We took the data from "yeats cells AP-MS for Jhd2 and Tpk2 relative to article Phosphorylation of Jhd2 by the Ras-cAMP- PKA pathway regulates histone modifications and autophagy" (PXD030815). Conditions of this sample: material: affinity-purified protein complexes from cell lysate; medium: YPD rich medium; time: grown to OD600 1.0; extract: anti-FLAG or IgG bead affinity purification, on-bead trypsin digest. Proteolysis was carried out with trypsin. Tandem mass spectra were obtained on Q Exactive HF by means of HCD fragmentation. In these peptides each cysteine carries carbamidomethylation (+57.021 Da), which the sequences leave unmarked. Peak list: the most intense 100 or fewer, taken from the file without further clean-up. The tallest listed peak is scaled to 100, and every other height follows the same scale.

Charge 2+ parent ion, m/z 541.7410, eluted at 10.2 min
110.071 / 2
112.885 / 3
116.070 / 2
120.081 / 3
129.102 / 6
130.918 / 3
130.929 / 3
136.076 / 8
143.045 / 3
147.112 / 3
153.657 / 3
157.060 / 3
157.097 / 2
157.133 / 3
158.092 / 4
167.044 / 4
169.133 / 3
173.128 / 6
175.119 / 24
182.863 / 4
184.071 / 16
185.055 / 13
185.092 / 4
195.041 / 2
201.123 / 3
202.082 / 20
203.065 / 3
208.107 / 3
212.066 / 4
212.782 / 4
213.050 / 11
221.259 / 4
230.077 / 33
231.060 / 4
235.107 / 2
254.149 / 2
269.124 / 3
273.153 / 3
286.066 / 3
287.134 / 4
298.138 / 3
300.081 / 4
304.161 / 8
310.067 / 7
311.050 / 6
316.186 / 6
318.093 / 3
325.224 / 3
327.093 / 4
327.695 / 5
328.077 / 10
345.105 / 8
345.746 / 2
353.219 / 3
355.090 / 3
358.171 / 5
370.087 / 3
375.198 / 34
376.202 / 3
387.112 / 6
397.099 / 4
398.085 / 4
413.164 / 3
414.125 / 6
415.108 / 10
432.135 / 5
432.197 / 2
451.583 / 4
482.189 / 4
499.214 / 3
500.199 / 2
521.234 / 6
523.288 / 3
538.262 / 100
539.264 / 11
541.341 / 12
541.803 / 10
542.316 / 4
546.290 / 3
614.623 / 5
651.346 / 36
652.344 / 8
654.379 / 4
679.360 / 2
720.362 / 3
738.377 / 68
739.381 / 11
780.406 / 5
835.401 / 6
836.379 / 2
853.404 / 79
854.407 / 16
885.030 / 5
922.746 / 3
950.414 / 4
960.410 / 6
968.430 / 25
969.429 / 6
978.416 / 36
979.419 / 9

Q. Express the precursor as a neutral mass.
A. M = (m/z − 1.00728) × 2 = 1081.467 Da.

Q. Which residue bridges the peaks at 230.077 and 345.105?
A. The gap equals 115.028 and corresponds to aspartate (D), which has a residue mass of 115.027.

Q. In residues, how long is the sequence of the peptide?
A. Peptide length = 9 residues.

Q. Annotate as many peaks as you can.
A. Y immonium (136.08); y1-NH3 (158.09); int. SL-CO (173.13); y1 (175.12); int. DS-H2O (185.06); int. SL (201.12); a2 (202.08); int. DS (203.07); b2-H2O (212.07); b2-NH3 (213.05); b2 (230.08); int. DD (231.06); int. YA (235.11); y2-NH3 (287.13); int. DDS-H2O (300.08); y2 (304.16); int. DDS (318.09); b3-H2O (327.09); b3-NH3 (328.08); b3 (345.11); y3-NH3 (358.17); y3 (375.20); y3 isotope (376.20); b4-H2O (414.13); b4-NH3 (415.11); b4 (432.14); y4-NH3 (521.23); y4 (538.26); y4 isotope (539.26); y5 (651.35); y5 isotope (652.34); y6-H2O (720.36); y6 (738.38); y6 isotope (739.38); y7-H2O (835.40); y7-NH3 (836.38); y7 (853.40); y7 isotope (854.41); y8-H2O (950.41); y8 (968.43); y8 isotope (969.43)

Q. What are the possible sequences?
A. NDDSLYAER [99%]

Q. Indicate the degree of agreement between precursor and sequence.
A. The error is -0.2 ppm, given a calculated m/z of 541.7411.

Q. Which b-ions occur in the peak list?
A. b2, b3 and b4.